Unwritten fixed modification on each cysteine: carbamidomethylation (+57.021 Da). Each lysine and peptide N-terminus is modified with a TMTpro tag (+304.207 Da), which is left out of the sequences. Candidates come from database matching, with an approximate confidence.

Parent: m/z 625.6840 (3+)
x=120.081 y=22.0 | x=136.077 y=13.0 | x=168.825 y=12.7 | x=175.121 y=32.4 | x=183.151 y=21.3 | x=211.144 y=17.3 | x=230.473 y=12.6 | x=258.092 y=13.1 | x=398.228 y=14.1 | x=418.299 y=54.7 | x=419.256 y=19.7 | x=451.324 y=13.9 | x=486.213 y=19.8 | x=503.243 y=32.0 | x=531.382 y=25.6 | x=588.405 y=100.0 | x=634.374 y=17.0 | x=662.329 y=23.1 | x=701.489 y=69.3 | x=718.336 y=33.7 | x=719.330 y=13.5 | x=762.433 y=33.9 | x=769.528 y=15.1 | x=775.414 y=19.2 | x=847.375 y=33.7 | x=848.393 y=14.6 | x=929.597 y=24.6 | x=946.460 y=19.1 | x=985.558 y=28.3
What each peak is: 175.121: y1 +R, 503.243: y4 +PCA, 718.336: y6 +NT, 847.375: y7 +E, 946.460: y8 +V, 418.299: b1 +L, 531.382: b2 +L, 588.405: b3 +G, 701.489: b4 +I, 929.597: b6 +LD, 486.213: y4-NH3, 258.092: internal PC
Interpretation: LLGILDVENTPCAR 99%
Mods: only the fixed ones; Formula: C75[13C]7H140N20[15N]2O25S; Monoisotopic mass: 1874.0256 Da; Precursor mass error: +2.4 ppm; Protein: Cytochrome c oxidase assembly protein COX20, mitochondrial (Cox20, Q9D7J4); Species: Mus musculus; Order not fixed by the main ion series: L5-D6, N9-T10, P11-A13

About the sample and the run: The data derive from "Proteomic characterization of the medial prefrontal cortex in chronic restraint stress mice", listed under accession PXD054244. Sample from Mus musculus. Peptides were produced with trypsin as the protease. The mass spectrometer used for acquisition was Orbitrap Fusion Lumos.